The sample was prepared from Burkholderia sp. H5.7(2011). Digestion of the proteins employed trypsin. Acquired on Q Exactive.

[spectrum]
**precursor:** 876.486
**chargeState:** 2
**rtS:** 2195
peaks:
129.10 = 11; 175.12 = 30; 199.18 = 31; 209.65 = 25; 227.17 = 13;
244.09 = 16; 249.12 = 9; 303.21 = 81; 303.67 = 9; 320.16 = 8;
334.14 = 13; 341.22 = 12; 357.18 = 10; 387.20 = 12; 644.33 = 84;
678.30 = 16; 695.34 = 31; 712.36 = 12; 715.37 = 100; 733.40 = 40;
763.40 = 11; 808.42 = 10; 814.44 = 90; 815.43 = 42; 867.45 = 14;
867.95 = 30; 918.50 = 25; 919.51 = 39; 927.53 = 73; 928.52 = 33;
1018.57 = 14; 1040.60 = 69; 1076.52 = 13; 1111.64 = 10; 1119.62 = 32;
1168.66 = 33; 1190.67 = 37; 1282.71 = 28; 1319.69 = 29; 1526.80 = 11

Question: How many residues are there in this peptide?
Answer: The peptide has 16 residues.

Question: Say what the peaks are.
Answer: [(175.12, "y1"), (199.18, "a2"), (227.17, "b2"), (244.09, "NE internal"), (303.21, "y2"), (341.22, "b3"), (357.18, "LNE internal"), (644.33, "y5"), (695.34, "b7-NH3"), (712.36, "b7"), (715.37, "y6"), (763.40, "y14 2+"), (808.42, "b8-NH3"), (814.44, "y7"), (927.53, "y8"), (1040.60, "y9"), (1111.64, "y10"), (1168.66, "y11"), (1282.71, "y12")]

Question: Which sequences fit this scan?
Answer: LLNENGALIVAPEDKR
Certainty: 0.99
Other contenders: none

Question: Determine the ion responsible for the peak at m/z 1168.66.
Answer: The ion at m/z 1168.66 is y11, corresponding to the last 11 residues (GALIVAPEDKR), charge 1+.

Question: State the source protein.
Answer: Ribonuclease R (rnr, A0A0J5X971, Burkholderia cepacia), residues 145 to 160 (other genes whose proteins hold it: 1).

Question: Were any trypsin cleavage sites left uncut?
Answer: Number missed: 1, directly after K15.